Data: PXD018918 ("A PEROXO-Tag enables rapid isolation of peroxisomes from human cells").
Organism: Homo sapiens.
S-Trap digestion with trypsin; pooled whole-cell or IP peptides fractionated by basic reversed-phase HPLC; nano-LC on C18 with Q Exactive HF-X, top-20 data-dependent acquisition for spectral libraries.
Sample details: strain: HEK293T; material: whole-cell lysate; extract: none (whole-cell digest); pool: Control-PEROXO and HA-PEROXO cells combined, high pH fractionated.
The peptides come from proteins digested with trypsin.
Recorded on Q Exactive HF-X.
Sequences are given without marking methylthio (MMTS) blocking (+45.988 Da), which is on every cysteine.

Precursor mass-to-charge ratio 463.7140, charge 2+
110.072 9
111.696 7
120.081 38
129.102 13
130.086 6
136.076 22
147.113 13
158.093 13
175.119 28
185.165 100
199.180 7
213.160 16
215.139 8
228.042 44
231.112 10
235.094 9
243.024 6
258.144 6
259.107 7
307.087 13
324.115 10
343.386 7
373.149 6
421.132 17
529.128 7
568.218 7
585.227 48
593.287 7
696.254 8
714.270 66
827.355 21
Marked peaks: imm F 120.081, y1-NH3 158.093, y1 175.119, a2 185.165, b2 213.160, y2-NH3 307.087, y2 324.115, y3-NH3 421.132, y4 585.227, y5-H2O 696.254, y5 714.270, y6 827.355
Sequence: VLEFNCR
Posterior probability: 0.99
PTMs: only the fixed ones
Molecular formula: C39H63N11O11S2
Monoisotopic mass: 925.4150 Da
Cleavages seen: 5 of 6
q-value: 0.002
Protein match: Trifunctional purine biosynthetic protein adenosine-3 (GART, P22102)
Organism: Homo sapiens
Observed mass: 925.413 Da
Order not shown by the fragments: F4-N5